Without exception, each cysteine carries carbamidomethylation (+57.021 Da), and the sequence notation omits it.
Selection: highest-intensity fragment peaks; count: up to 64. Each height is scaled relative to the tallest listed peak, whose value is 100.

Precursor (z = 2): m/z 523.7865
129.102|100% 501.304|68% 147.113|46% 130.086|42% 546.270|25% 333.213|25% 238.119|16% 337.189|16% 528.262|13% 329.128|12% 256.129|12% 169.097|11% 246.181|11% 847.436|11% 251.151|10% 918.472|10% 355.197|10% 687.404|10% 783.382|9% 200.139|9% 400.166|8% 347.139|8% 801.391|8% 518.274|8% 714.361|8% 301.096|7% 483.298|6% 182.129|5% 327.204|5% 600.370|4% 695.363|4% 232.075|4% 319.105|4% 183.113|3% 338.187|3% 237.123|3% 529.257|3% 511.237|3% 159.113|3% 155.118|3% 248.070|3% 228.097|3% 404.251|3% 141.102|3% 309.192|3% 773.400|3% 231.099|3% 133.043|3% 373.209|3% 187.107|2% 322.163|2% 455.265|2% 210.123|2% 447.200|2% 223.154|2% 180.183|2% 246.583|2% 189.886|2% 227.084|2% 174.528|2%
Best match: KACSVPASVK
Conf.: 0.99
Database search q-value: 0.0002
Order not shown by the fragments: none
Annotated peaks:
- 147.113: y1
- 246.181: y2
- 333.213: y3
- 404.251: y4
- 501.304: y5
- 251.151: y5^2+
- 600.370: y6
- 687.404: y7
- 847.436: y8
- 918.472: y9
- 200.139: b2
- 447.200: b4
- 546.270: b5
- 322.163: b6^2+
- 714.361: b7
- 801.391: b8
- 129.102: y1-18
- 130.086: y1-17
- 483.298: y5-18
- 182.129: b2-18
- 183.113: b2-17
- 528.262: b5-18
- 783.382: b8-18
- 518.274: a5
- 773.400: a8
- 141.102: PA-28 internal
- 159.113: SV-28 internal
- 169.097: PA internal
- 187.107: SV internal
- 232.075: AC internal
- 238.119: PAS-18 internal
- 248.070: CS internal
- 256.129: PAS internal
- 301.096: ACS-18 internal
- 319.105: ACS internal
- 329.128: CSV-18 internal
- 347.139: CSV internal
- 355.197: SVPA internal
- 133.043: immonium C(cam)

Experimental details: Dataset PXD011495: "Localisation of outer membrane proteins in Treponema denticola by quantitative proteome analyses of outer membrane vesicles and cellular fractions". The sample material stems from Treponema denticola ATCC 35405. Experimental condition: strain: ATCC 35405. The enzyme used for digestion was trypsin. The instrument used was Q Exactive.